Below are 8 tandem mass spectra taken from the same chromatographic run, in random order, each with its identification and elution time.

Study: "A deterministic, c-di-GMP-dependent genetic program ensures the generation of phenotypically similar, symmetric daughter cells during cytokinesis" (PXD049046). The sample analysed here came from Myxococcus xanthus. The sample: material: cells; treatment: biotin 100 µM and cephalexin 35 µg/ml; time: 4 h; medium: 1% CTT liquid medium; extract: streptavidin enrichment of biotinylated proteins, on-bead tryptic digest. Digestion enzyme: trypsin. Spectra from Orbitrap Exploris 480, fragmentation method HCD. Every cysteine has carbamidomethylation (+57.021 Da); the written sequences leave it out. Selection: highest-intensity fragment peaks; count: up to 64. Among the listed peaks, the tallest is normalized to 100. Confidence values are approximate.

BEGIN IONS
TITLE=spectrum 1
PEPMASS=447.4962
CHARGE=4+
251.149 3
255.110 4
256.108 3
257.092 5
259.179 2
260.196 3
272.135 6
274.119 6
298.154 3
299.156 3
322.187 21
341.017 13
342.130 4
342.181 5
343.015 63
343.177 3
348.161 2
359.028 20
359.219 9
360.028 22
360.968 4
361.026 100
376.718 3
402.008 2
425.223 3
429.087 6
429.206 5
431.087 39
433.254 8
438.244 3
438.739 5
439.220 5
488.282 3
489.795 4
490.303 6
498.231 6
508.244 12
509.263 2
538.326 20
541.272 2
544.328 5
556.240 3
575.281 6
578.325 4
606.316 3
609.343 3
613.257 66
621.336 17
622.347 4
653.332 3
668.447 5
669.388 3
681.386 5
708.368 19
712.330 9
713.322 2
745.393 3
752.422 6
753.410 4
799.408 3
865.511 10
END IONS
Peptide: DRPEDVPLLAHHFLK, 0.99
Marked peaks: {"b5": 613.257, "internal-LAH": 322.187, "y9++": 538.326, "y7": 865.511, "y9+++": 359.219, "b6": 712.330, "y7++": 433.254, "b4": 498.231, "y6": 752.422, "b2": 272.135, "y5": 681.386, "y4": 544.328, "internal-PED": 342.130, "y8++": 489.795, "b2-NH3": 255.110, "internal-PLLAHH": 669.388, "y2": 260.196, "y6++": 376.718, "b9-H2O++": 509.263}
RT (min): 27.4

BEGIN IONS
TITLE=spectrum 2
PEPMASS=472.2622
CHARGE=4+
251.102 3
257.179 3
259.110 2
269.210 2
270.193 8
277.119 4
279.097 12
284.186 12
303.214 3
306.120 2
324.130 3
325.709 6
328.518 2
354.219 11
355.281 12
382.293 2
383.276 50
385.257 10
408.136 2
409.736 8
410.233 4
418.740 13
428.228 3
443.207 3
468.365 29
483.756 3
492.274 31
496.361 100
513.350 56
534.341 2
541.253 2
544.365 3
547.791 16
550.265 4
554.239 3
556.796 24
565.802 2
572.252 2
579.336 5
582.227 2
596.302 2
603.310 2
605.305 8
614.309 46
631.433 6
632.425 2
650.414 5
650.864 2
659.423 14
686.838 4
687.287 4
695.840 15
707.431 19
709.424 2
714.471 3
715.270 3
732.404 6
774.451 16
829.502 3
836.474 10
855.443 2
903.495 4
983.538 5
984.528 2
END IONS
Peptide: RILLYDEFEGHPLRK, 0.99
Marked peaks: {"b4": 496.361, "y4": 513.350, "b3": 383.276, "y10++": 614.309, "y8++": 492.274, "a4": 468.365, "y9++": 556.796, "y6": 707.431, "y9-H2O++": 547.791, "b6": 774.451, "y11++": 695.840, "b5": 659.423, "y7++": 418.740, "internal-YD": 279.097, "a3": 355.281, "y6++": 354.219, "y7": 836.474, "y10-H2O++": 605.305, "y7-H2O++": 409.736, "b2": 270.193, "y5++": 325.709, "a5": 631.433, "y8": 983.538, "y5": 650.414, "y11-H2O++": 686.838, "b7": 903.495, "internal-EF": 277.119, "y2": 303.214, "internal-EGH": 324.130, "y4++": 257.179, "y8-NH3++": 483.756, "internal-YD-CO": 251.102, "internal-EGH-H2O": 306.120, "y8+++": 328.518, "internal-EF-H2O": 259.110}
RT (min): 26.3

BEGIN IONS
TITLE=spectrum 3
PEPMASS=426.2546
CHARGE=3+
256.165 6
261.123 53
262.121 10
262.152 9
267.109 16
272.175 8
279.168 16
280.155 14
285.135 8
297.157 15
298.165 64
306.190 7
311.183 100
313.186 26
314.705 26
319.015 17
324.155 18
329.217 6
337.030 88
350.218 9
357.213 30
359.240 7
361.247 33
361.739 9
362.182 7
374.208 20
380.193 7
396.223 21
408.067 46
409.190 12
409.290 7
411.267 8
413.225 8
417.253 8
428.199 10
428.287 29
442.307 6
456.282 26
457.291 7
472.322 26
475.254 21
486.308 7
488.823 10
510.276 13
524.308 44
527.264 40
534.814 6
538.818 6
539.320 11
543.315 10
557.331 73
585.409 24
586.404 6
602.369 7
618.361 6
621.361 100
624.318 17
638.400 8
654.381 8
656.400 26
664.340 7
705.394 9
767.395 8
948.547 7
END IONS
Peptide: TVKIDVPYITK, 0.99
Marked peaks: {"y5++": 311.183, "y5": 621.361, "b5": 557.331, "y4": 524.308, "y3": 361.247, "internal-KID": 357.213, "b6": 656.400, "internal-VKID": 456.282, "internal-PYIT": 475.254, "internal-PYI": 374.208, "b5++": 279.168, "b5-H2O": 539.320, "y8": 948.547, "b3": 329.217, "b4": 442.307, "y9++": 538.818}
RT (min): 23.3

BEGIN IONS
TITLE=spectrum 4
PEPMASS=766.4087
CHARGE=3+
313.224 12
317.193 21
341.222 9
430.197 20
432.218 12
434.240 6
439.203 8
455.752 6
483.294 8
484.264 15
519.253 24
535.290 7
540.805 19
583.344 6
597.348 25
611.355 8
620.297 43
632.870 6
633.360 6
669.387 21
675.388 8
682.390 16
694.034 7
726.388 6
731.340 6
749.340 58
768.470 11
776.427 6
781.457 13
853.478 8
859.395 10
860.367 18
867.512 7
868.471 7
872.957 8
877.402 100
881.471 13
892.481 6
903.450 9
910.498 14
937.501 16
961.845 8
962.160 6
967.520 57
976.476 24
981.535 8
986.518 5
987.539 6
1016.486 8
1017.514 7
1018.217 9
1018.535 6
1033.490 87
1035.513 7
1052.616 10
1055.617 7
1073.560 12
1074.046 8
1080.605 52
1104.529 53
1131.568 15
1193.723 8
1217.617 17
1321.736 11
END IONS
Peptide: LGAVAAQAVEGILAGVQETSDAAR, 0.99
Marked peaks: {"y8": 877.402, "y10": 1033.490, "y7": 749.340, "b11": 967.520, "y11": 1104.529, "b12": 1080.605, "y6": 620.297, "y5": 519.253, "y9": 976.476, "y3": 317.193, "y8-H2O++": 430.197, "y8-NH3": 860.367, "y12": 1217.617, "b8": 682.390, "b10": 910.498, "b9": 781.457, "y4": 432.218, "a4": 313.224, "b15": 1321.736, "a12": 1052.616, "y8-H2O": 859.395, "b4": 341.222, "b6": 483.294, "b7": 611.355, "y8++": 439.203, "y7-H2O": 731.340, "b10-H2O": 892.481}
RT (min): 42.7

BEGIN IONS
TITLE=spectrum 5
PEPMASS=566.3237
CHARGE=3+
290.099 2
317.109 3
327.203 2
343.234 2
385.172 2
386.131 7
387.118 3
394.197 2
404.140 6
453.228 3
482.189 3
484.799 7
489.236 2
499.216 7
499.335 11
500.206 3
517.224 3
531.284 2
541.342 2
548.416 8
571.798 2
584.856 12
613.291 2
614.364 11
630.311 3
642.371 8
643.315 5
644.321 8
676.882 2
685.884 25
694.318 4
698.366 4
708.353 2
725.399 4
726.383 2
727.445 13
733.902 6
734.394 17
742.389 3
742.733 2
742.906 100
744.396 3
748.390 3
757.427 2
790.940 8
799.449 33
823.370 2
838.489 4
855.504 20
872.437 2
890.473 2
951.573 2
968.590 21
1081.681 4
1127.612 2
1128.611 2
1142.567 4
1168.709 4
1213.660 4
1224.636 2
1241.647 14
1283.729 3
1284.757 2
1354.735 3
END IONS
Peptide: VLNSDSILQIDRVPK, 0.99
Marked peaks: {"y13++": 742.906, "y14++": 799.449, "y12++": 685.884, "y8": 968.590, "y7": 855.504, "y13-NH3++": 734.394, "y6": 727.445, "y10++": 584.856, "y5": 614.364, "y4": 499.335, "y14-NH3++": 790.940, "y11++": 642.371, "y8++": 484.799, "y13-H2O++": 733.902, "internal-NSDS": 404.140, "y10": 1168.709, "y9": 1081.681, "y11": 1283.729, "b12": 1354.735, "internal-NSD": 317.109, "y12-H2O++": 676.882, "y9++": 541.342, "internal-SDS": 290.099, "y3": 343.234, "b3": 327.203, "y8-NH3": 951.573}
RT (min): 24.8

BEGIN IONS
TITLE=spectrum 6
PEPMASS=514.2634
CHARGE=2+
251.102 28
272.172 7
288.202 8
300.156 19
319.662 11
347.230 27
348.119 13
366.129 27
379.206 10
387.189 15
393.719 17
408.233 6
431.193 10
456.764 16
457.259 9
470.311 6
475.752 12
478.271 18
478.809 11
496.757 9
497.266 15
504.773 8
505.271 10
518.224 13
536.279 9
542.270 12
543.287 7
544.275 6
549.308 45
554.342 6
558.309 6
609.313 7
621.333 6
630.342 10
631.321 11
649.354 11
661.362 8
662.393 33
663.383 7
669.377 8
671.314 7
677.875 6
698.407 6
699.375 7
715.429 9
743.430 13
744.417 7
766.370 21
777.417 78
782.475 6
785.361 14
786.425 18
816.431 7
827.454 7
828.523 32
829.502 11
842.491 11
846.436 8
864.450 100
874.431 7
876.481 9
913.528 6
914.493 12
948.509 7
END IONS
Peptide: YSDIAMLSK, 0.90
Marked peaks: {"y8": 864.450, "y7": 777.417, "y5": 549.308, "y6": 662.393, "b2": 251.102, "y3": 347.230, "b3": 366.129, "internal-DIA": 300.156, "y4": 478.271, "internal-SDIA": 387.189, "b3-H2O": 348.119, "internal-DIAM": 431.193, "y8-H2O": 846.436}
Apparently also in the isolation window: ELNEYFGR/2 at m/z 514.25, with y3 379.206, y4 542.270, y5 671.314, y6 785.361
RT (min): 18.6

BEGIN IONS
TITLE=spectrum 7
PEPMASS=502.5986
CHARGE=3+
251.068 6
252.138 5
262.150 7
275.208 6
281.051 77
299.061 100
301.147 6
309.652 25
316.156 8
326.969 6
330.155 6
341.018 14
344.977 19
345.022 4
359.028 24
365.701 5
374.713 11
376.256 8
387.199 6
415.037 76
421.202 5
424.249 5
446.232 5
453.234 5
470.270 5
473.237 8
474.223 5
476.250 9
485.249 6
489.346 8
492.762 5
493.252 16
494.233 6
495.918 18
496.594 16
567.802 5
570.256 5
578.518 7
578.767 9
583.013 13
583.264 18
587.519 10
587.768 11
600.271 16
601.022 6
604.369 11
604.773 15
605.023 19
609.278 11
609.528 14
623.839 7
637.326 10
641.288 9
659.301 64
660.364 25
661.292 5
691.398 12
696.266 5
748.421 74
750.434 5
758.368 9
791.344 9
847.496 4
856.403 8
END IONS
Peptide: GEGKSEAVGSDITKK, 0.99
Marked peaks: {"y7": 748.421, "b7": 659.301, "y13++": 660.364, "precursor-H2O+++": 496.594, "y6": 691.398, "y7++": 374.713, "y5": 604.369, "b8": 758.368, "b7-H2O": 641.288, "y4": 489.346, "y3": 376.256, "y2": 275.208, "b7++": 330.155, "b6-H2O": 570.256, "y8++": 424.249, "y11++": 567.802, "y8": 847.496}
RT (min): 8.5

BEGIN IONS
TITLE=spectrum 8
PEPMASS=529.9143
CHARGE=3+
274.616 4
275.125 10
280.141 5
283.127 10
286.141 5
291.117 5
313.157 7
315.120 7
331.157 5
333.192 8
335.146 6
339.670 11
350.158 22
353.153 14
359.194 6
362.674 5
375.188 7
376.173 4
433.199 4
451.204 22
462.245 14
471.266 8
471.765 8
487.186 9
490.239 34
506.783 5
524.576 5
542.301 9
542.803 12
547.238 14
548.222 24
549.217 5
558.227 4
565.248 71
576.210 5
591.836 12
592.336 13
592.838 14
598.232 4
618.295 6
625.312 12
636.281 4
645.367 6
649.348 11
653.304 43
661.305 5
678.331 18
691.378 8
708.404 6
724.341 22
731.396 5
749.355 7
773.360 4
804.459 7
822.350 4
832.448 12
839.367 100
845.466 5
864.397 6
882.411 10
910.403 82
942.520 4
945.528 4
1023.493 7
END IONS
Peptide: [-17.0265]-QLQHYADALNTHHG, 0.99
Marked peaks: {"b7": 839.367, "b8": 910.403, "y5": 565.248, "b5": 653.304, "b4": 490.239, "y5-NH3": 548.222, "y4": 451.204, "y3": 350.158, "b6": 724.341, "y6": 678.331, "a4": 462.245, "y5-H2O": 547.238, "a5": 625.312, "y6++": 339.670, "y5++": 283.127, "internal-HH": 275.125, "a8": 882.411, "b9": 1023.493, "y7++": 375.188, "y8": 864.397, "y6-NH3++": 331.157, "b6++": 362.674, "y6-NH3": 661.305, "internal-THH": 376.173, "b5-NH3": 636.281, "y5-NH3++": 274.616}
RT (min): 20.4